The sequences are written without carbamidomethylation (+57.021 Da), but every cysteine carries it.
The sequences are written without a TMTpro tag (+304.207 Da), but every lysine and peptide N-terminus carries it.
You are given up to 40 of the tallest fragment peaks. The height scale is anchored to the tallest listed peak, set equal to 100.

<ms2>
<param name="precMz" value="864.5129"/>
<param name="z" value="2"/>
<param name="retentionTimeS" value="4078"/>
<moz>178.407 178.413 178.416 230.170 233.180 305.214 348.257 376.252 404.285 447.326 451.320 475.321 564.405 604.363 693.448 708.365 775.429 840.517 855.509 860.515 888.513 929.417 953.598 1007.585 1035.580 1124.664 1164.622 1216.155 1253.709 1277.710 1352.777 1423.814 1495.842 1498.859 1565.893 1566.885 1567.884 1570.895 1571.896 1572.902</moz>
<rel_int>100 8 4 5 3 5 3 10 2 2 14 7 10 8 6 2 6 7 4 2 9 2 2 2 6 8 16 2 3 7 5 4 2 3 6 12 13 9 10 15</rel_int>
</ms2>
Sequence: AVEGNLFEIK [99%]
Modified residues: only the fixed ones
Formula: C67[13C]14H132N14[15N]4O22
Monoisotopic mass: 1727.0115 Da
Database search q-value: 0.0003
Source protein: Leucine-rich repeat-containing protein 57 (LRRC57, Q8N9N7)
Position in protein: 207-216
Taxon: Homo sapiens
Neutral mass: 1727.011 Da
Cleavage: one end was not made by the enzyme
Order not shown by the fragments: G4-N5
Interpreted peaks: 1164.622 b8+ | 451.320 y1+ | 376.252 b1+ | 564.405 y2+ | 888.513 b6+ | 604.363 b3+ | 1124.664 y7+ | 1277.710 b9+ | 475.321 b2+ | 840.517 y4+ | 775.429 b5+ | 1035.580 b7+ | 693.448 y3+ | 305.214 cleaved tag | 1352.777 y9+ | 855.509 prec-H2O++ | 1253.709 y8+ | 348.257 a1+ | 953.598 y5+ | 1007.585 a7+ | 447.326 a2+ | 860.515 a6+

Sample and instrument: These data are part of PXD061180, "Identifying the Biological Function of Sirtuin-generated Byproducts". The sample derives from Homo sapiens. Conditions of this sample: strain: HCT116; material: cell lysate; extract: soluble fraction after 48-58 °C heat gradient; multiplexed treatments: water control, O-acetyl-ADP-ribose, ADP-ribose, nicotinamide, NAD, AMP (1 mM each). Protein cleavage by trypsin. Precursors were fragmented using HCD; instrument: Orbitrap Fusion Lumos.